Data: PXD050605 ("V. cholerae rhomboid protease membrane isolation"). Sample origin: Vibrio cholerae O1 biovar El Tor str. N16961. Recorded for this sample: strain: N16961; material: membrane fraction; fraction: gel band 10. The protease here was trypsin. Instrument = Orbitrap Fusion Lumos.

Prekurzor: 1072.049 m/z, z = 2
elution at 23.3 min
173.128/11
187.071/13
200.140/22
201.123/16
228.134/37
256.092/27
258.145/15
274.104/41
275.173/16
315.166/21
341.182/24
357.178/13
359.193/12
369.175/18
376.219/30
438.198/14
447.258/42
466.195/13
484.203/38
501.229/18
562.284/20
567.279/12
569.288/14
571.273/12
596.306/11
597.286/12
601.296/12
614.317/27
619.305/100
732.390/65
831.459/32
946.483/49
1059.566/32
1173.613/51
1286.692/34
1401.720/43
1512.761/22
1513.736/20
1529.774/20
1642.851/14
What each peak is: y2 275.173 | y3 376.219 | y4 447.258 | y5 562.284 | y6 619.305 | y7 732.390 | y8 831.459 | y9 946.483 | y10 1059.566 | y11 1173.613 | y12 1286.692 | y13 1401.720 | y14 1529.774 | y15 1642.851 | b2 187.071 | b3 274.104 | b5 501.229 | b6 614.317 | y2-NH3 258.145 | y3-NH3 359.193 | y6-H2O 601.296 | y14-NH3 1512.761 | b3-H2O 256.092 | b4-H2O 369.175 | b5-NH3 484.203 | b6-H2O 596.306 | b6-NH3 597.286 | internal SL-CO 173.128 | internal LN-CO 200.140 | internal SL 201.123 | internal LN 228.134 | internal SLN 315.166 | internal LQD 357.178
First choice: ADSLNLQDLNLDVIGDATQK
Posterior probability: 0.35
Not ruled out: ADSLNLQDLNLDVLGDATQK (0.30); ADSLNLQDLNIDVLGDATQK (0.30)
The I/L forms fit the peaks equally well.